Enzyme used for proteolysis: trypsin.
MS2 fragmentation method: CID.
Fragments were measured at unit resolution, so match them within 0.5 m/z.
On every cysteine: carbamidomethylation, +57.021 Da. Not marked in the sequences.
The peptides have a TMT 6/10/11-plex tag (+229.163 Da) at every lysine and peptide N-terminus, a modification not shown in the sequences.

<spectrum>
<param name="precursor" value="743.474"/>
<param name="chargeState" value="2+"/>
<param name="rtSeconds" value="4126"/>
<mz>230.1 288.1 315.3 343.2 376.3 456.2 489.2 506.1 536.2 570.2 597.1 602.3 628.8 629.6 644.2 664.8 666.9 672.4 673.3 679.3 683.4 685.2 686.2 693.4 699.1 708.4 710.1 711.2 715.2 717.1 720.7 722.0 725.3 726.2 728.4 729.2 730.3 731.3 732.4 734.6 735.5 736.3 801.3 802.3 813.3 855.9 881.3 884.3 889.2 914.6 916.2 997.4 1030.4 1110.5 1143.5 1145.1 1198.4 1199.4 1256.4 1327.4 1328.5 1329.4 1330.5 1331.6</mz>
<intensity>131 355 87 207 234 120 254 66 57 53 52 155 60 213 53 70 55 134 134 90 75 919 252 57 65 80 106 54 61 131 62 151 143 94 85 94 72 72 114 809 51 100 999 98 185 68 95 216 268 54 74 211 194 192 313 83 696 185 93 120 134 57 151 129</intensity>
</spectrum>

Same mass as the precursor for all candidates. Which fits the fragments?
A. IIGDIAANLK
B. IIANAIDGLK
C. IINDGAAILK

The answer is IINDGAAILK, option C. b and y ions matched to peaks: 9 for A, 8 for B and 16 for C.

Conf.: 0.99
Fragment ions: 315.3 -> a(1); 343.2 -> b(1); 376.3 -> y(1); 456.2 -> b(2); 489.2 -> y(2); 570.2 -> b(3); 602.3 -> y(3); 673.3 -> y(4); 685.2 -> b(4); 686.2 -> b(4) iso1; 725.3 -> b(5)-NH3; 734.6 -> parent-H2O++; 801.3 -> y(6); 802.3 -> y(6) iso1; 813.3 -> b(6); 884.3 -> b(7); 997.4 -> b(8); 1030.4 -> y(8); 1110.5 -> b(9); 1143.5 -> y(9)